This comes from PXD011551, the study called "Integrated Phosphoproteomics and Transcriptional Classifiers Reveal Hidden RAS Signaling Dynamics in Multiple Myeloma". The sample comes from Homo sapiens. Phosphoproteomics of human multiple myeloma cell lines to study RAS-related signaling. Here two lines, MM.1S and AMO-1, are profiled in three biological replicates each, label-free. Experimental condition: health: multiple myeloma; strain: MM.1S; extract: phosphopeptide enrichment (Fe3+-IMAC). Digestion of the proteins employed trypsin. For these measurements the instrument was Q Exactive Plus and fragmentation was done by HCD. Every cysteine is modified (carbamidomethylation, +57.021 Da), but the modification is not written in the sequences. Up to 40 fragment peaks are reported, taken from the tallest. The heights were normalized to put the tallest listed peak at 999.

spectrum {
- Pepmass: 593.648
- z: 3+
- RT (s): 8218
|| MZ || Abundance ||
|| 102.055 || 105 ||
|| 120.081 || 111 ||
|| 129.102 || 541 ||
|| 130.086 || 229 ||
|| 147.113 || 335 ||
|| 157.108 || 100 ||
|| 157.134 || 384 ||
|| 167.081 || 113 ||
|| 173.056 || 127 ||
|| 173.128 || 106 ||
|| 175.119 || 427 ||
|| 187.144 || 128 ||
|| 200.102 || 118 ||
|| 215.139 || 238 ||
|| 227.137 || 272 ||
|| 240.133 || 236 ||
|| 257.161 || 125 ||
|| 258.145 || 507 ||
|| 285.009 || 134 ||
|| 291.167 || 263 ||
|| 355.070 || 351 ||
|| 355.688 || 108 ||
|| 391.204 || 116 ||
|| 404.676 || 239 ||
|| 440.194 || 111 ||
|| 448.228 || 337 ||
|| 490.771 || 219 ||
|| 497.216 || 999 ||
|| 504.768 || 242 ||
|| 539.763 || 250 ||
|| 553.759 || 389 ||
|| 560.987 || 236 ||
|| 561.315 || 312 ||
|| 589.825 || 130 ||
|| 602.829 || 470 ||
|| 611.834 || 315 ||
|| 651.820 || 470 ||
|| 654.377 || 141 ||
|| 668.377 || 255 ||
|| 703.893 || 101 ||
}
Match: RRAS(+79.97)QEANLLTLAQK - confident
Molecular formula: C71H128N25O26P
Monoisotopic mass: 1777.9200 Da
Matched intensity: 69%
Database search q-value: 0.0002
Protein match: Mitotic deacetylase-associated SANT domain protein (MIDEAS, Q6PJG2)
Location: 458-472
Organism: Homo sapiens
Measured neutral mass: 1777.922 Da
Order not shown by the fragments: A3-E6, L10-Q14
Assigned peaks: 147.113 -> y1 | 157.108 -> b2 2+ | 404.676 -> b6 2+ | 440.194 -> b7 2+ | 497.216 -> b8 2+ | 553.759 -> b9 2+ | 129.102 -> y1-H2O | 130.086 -> y1-NH3 | 257.161 -> y2-H2O | 258.145 -> y2-NH3 | 227.137 -> b4-H3PO4 2+ | 291.167 -> b5-H3PO4 2+ | 355.688 -> b6-H3PO4 2+ | 391.204 -> b7-H3PO4 2+ | 448.228 -> b8-H3PO4 2+ | 504.768 -> b9-H3PO4 2+ | 561.315 -> b10-H3PO4 2+ | 611.834 -> b11-H3PO4 2+ | 651.820 -> b11-H2O 2+ | 668.377 -> b12-H3PO4 2+ | 703.893 -> b13-H3PO4 2+ | 560.987 -> p-H3PO4 3+ | 187.144 -> int. LT-CO | 200.102 -> int. AQ | 215.139 -> int. LT | 102.055 -> Imm-E